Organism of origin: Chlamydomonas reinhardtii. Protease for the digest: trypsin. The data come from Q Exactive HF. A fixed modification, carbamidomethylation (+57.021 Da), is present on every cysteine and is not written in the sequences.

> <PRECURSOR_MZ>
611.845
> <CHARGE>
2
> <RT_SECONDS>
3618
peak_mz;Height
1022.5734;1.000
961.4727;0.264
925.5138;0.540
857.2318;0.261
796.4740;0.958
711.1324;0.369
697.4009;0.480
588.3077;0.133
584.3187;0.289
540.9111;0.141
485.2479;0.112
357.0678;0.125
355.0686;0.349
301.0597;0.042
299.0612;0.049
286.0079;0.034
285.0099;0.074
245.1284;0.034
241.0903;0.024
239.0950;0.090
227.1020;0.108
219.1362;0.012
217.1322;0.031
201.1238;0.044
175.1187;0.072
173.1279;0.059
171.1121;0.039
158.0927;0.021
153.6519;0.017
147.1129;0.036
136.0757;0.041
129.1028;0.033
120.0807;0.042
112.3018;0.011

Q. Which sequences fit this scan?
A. VTPEVLVFYR [99%]

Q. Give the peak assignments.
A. 120.0807 -> immonium F | 136.0757 -> immonium Y | 158.0927 -> y1-NH3 | 173.1279 -> a2 | 175.1187 -> y1 | 201.1238 -> b2 | 227.1020 -> int. PE | 485.2479 -> y3 | 584.3187 -> y4 | 697.4009 -> y5 | 796.4740 -> y6 | 925.5138 -> y7 | 1022.5734 -> y8

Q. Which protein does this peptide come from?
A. Uncharacterized protein (CHLRE_06g260850v5, A8HXG8), residues 764 to 773.